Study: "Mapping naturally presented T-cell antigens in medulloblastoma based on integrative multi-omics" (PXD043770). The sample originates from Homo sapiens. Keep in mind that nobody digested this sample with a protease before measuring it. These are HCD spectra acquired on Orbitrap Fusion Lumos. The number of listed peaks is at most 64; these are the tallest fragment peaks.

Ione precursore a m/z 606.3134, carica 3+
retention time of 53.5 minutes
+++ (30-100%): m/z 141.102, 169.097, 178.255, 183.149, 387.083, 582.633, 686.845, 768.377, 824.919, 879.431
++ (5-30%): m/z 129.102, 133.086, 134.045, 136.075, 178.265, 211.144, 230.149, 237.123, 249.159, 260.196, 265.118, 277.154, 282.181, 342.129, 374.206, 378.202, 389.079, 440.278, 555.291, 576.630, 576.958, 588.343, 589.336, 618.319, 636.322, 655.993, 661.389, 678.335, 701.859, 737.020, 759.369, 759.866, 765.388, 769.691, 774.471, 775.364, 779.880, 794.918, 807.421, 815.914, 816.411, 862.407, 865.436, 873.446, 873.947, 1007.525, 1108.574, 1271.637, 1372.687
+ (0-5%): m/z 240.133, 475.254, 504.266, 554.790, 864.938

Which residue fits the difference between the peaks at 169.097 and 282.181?
The spacing comes out at 113.084. That corresponds to leucine or isoleucine (L/I), residue mass 113.084.

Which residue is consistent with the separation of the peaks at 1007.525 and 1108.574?
Taking the difference yields 101.049, in agreement with threonine (T), residue mass 101.048.

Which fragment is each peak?
  768.377 y12++
  824.919 y13++
  183.149 int. PI-CO
  879.431 y7+
  169.097 b2+
  141.102 a2+
  582.633 y14+++
  686.845 y11++
  759.866 y12-NH3++
  873.947 y14++ M+1
  211.144 int. PI
  136.075 Imm-Y
  816.411 y13-NH3++
  873.446 y14++
  1108.574 y9+
  765.388 y6+
  1007.525 y8+
  636.322 y10++
  237.123 int. YT-CO
  1271.637 y10+
  249.159 int. IY-CO
  678.335 y11-NH3++
  759.369 y12-H2O++
  265.118 int. YT
  134.045 y1+
  1372.687 y11+
  862.407 y7-NH3+
  815.914 y13-H2O++
  618.319 y5+
  282.181 b3+
  374.206 int. PIY
  277.154 int. IY
  230.149 int. TK
  865.436 y14-NH3++ M+1
  555.291 y9++ M+1
  378.202 int. IYT
  504.266 y8++
  864.938 y14-NH3++
  554.790 y9++
  475.254 int. PIYT

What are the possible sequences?
#1 APIYTYTKNFRLSQD | 99%